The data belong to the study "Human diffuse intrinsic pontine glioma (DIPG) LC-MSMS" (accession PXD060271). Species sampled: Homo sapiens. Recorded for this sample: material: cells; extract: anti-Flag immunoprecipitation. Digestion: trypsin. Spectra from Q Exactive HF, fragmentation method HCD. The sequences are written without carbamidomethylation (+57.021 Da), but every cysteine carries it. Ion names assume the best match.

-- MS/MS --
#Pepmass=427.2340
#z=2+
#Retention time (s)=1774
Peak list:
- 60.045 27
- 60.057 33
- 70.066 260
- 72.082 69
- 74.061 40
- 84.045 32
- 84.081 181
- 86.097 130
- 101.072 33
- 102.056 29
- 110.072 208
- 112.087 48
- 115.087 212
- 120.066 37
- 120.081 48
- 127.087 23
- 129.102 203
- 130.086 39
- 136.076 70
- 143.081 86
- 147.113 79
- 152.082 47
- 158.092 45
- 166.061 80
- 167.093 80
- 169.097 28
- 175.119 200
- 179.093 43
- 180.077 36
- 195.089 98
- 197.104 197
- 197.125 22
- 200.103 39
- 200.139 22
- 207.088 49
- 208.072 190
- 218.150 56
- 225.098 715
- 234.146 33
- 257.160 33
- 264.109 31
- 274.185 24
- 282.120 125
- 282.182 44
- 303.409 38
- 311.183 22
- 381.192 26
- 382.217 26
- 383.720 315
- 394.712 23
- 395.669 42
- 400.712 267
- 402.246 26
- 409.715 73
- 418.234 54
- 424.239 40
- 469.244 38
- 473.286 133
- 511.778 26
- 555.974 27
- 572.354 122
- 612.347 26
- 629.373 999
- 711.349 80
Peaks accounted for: a1 at 60.045, V immonium at 72.082, Q-NH3 immonium at 84.045, Q immonium at 101.072, H immonium at 110.072, R-NH3 immonium at 112.087, y1-NH3 at 158.092, int. HG-CO at 167.093, y1 at 175.119, int. HG at 195.089, a2 at 197.104, int. AQ at 200.103, b2-H2O at 207.088, b2 at 225.098, y2-NH3 at 257.160, b3-H2O at 264.109, y2 at 274.185, b3 at 282.120, b4 at 381.192, y7²⁺ at 383.720, y3 at 402.246, precursor-H2O²⁺ at 418.234, y4 at 473.286, y5 at 572.354, y6-NH3 at 612.347, y6 at 629.373
Proposed peptide: SHGVAQVR
Probability: 0.99
Calculated mass: 852.4566 Da | Precursor mass error: -3.7 ppm | Explained intensity: 58% | Bond coverage: 7 of 7 | Protein match: Small ribosomal subunit protein uS15 (RPS13, P62277) | Protein positions: 57-64 | Neutral mass: 852.453 Da | Termini: one end was not made by the enzyme | Residues whose order the peaks leave open: none